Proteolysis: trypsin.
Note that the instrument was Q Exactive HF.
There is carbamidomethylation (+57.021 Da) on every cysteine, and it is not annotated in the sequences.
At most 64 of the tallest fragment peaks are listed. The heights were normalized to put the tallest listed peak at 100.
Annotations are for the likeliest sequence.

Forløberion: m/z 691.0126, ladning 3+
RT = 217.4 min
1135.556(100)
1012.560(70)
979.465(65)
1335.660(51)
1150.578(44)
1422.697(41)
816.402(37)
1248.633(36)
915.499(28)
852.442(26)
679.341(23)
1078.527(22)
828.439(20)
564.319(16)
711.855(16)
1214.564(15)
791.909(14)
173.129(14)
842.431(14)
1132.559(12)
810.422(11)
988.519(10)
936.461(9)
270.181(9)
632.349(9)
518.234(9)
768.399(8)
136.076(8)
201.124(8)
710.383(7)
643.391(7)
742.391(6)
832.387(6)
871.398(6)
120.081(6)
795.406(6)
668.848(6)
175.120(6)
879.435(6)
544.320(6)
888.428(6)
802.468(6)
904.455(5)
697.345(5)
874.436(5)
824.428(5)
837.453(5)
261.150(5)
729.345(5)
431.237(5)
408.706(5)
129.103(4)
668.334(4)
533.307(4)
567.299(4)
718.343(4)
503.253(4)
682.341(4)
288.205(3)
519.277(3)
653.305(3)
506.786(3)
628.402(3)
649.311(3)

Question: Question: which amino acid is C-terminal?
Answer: R, arginine.

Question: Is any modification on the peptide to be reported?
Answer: Yes, this peptide carries oxidation on M5.

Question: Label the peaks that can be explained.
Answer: y1 175.120 | y4 564.319 | y5 679.341 | y6 816.402 | y6 2+ 408.706 | y7 979.465 | y8 1078.527 | y9 1135.556 | y10 1248.633 | y11 1335.660 | y11 2+ 668.334 | y12 1422.697 | y12 2+ 711.855 | y13 2+ 768.399 | b2 201.124 | b6 649.311 | b9 936.461 | b5-H2O 518.234 | b7-H2O 718.343 | a2 173.129 | LGV internal 270.181 | immonium F 120.081 | immonium Y 136.076

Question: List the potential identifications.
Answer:
1. TVTSM[+15.9949]LSSLGVYHDLFER - 0.99

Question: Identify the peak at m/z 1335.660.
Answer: The peak at m/z 1335.660 belongs to y11, i.e. the last 11 residues (SLGVYHDLFER), charge 1+.

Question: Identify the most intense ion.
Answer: It is y9 at m/z 1135.556: the last 9 residues (GVYHDLFER), charge 1+.

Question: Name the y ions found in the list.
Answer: y1, y4, y5, y6, y7, y8, y9, y10, y11, y12 and y13.